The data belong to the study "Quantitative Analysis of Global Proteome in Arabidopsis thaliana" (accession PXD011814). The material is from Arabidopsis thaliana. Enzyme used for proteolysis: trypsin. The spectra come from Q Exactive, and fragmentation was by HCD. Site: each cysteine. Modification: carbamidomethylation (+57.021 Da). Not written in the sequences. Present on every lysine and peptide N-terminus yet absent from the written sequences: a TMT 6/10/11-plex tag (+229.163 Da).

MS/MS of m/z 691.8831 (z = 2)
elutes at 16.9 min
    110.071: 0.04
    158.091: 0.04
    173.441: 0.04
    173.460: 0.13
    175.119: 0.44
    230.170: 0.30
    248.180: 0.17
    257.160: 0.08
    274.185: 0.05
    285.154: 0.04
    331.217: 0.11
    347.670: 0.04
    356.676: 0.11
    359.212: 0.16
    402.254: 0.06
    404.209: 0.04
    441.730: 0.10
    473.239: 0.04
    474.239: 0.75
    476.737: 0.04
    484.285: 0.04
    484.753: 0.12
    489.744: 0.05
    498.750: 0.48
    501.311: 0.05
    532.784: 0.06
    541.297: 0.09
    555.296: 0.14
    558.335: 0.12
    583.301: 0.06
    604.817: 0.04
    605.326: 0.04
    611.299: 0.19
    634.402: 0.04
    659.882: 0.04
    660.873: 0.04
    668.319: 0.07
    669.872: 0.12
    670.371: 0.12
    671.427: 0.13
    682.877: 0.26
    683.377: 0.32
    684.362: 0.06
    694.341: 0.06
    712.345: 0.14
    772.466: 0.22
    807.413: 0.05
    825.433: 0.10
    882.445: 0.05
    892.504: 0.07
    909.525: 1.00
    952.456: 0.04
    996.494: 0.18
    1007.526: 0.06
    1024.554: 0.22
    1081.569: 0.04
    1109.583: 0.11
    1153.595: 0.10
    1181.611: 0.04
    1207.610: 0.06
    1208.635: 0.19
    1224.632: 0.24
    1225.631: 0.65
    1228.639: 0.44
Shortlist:
1. EDHTIGNIVR, secure, 99%
Formula: C56[13C]4H100N17[15N]O19 | Cleavages seen: 9 of 9
Assigned peaks:
110.07: immonium H
158.09: y(1)-NH3
175.12: y(1)
230.17: tag ion
257.16: y(2)-NH3
274.19: y(2)
285.15: internal IGN
331.22: a(1)
359.21: b(1)
404.21: b(5)-H2O++
441.73: b(6)++
474.24: b(2)
484.29: y(4)-NH3
489.74: b(7)-H2O++
498.75: b(7)++
501.31: y(4)
555.30: b(8)++
558.34: y(5)
583.30: a(3)
604.82: b(9)++
611.30: b(3)
671.43: y(6)
682.88: p-H2O++
683.38: p-NH3++
694.34: b(4)-H2O
712.35: b(4)
772.47: y(7)
807.41: b(5)-H2O
825.43: b(5)
882.45: b(6)
892.50: y(8)-NH3
909.53: y(8)
996.49: b(7)
1007.53: y(9)-NH3
1024.55: y(9)
1109.58: b(8)
1208.64: b(9)